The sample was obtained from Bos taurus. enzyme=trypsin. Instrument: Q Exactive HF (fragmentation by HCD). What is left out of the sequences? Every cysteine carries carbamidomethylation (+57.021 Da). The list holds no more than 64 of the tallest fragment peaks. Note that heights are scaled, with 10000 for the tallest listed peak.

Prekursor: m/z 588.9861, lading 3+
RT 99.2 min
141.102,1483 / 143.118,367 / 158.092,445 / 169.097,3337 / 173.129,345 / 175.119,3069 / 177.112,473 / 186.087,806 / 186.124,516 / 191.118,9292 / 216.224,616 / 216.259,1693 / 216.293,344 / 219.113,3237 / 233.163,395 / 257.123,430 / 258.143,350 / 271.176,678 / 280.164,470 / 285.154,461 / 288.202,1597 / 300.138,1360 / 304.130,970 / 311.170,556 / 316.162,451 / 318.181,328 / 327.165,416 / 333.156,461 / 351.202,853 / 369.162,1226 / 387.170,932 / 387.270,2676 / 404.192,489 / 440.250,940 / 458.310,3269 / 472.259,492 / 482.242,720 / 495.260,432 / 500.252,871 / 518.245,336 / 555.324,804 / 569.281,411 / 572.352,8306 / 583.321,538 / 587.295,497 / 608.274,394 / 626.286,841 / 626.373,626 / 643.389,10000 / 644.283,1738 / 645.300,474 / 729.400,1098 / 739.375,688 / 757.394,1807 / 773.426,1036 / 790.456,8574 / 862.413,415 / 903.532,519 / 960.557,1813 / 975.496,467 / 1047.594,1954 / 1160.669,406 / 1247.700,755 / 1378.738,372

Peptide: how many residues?
17 residues in total.

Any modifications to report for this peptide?
No, nothing to report.

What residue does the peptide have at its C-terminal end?
That is arginine (R).

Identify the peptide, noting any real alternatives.
AFPAMSLSGLFANAVLR
Conf.: confident

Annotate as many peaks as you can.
{"internal-PA-CO": 141.102, "y1-NH3": 158.092, "internal-PA": 169.097, "y1": 175.119, "internal-AN": 186.087, "a2": 191.118, "b2": 219.113, "internal-ANA": 257.123, "internal-LSG": 258.143, "y2-NH3": 271.176, "internal-NAV": 285.154, "y2": 288.202, "internal-PAM": 300.138, "b3": 316.162, "internal-GLF": 318.181, "internal-FAN": 333.156, "internal-PAMS": 387.170, "y3": 387.270, "internal-FANA": 404.192, "y4": 458.310, "internal-PAMSL": 500.252, "b5": 518.245, "y5-NH3": 555.324, "y5": 572.352, "precursor-NH3(3+)": 583.321, "y6": 643.389, "y7-NH3": 773.426, "y7": 790.456, "b9": 862.413, "y8": 903.532, "y9": 960.557, "b10": 975.496, "y10": 1047.594, "y11": 1160.669, "y12": 1247.700, "y13": 1378.738}

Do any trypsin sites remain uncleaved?
Zero.

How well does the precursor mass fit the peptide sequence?
We calculate m/z 588.9870, so the error is -1.6 ppm.

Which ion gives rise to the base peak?
Assignment for m/z 643.389: y6, i.e. the last 6 residues (ANAVLR), charge 1+.